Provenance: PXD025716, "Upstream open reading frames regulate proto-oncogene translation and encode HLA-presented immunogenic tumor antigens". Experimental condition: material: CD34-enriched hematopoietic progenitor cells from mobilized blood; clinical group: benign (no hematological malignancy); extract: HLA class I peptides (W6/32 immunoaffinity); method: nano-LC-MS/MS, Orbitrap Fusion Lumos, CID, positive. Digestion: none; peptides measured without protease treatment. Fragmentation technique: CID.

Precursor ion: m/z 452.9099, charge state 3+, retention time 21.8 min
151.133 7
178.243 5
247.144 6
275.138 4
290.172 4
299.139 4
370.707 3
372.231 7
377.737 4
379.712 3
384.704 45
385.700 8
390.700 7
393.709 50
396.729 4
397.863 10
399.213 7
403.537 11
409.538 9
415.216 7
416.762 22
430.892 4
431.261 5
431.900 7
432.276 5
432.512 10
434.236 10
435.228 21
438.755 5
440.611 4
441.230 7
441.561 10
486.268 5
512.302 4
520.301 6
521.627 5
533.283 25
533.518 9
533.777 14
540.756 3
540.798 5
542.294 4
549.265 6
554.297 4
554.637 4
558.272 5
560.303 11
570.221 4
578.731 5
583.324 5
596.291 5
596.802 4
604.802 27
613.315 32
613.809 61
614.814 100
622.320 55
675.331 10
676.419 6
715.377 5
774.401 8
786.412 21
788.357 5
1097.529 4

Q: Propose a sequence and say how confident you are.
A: KYYKVDENGKI
Match confidence: secure, 99%

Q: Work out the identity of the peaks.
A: b2-NH3 = 275.138, b6-NH3(2+) = 390.700, b6(2+) = 399.213, y4 = 431.261, y9(2+) = 533.283, b9-NH3(2+) = 540.756, y5-H2O = 542.294, b9(2+) = 549.265, int YYKV = 554.297, y5 = 560.303, b4 = 583.324, b10-NH3(2+) = 604.802, b10(2+) = 613.315, y10(2+) = 614.814, y6 = 675.331, y7 = 774.401, b9 = 1097.529